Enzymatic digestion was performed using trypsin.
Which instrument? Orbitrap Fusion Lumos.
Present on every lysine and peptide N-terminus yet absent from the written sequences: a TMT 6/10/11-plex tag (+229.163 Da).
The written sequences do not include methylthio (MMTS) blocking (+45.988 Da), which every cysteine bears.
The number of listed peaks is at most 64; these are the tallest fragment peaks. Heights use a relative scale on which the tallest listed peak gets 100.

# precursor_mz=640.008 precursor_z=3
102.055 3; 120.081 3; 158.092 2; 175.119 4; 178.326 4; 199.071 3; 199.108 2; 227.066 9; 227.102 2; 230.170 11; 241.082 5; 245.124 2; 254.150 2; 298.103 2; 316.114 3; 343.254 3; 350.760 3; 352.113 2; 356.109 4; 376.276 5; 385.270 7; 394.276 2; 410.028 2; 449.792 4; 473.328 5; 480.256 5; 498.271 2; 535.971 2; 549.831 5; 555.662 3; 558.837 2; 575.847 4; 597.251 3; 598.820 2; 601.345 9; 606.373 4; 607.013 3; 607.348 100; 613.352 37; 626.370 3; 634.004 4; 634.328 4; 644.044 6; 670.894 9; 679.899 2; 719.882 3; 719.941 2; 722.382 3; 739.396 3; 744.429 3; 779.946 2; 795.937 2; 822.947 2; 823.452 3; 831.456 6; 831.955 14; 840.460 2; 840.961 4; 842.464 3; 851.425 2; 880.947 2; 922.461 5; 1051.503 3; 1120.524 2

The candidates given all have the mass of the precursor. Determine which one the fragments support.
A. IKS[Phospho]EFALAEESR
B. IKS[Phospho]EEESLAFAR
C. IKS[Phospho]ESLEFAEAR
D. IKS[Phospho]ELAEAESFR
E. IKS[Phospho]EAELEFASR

E

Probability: 0.99
Annotation: 175.119 (y1) | 480.256 (y4) | 722.382 (y6) | 851.425 (y7) | 922.461 (y8) | 1051.503 (y9) | 343.254 (b1) | 350.760 (b2 2+) | 598.820 (b6 2+) | 719.882 (b8 2+) | 158.092 (y1-NH3) | 245.124 (y2-NH3) | 1120.524 (y10-H3PO4) | 739.396 (y11-H3PO4 2+) | 385.270 (b3-H3PO4 2+) | 449.792 (b4-H3PO4 2+) | 549.831 (b6-H3PO4 2+) | 606.373 (b7-H3PO4 2+) | 670.894 (b8-H3PO4 2+) | 744.429 (b9-H3PO4 2+) | 779.946 (b10-H3PO4 2+) | 607.348 (parent-H3PO4 3+) | 634.004 (parent-H2O 3+) | 634.328 (parent-NH3 3+) | 102.055 (Imm-E) | 120.081 (Imm-F) | 230.170 (intact tag)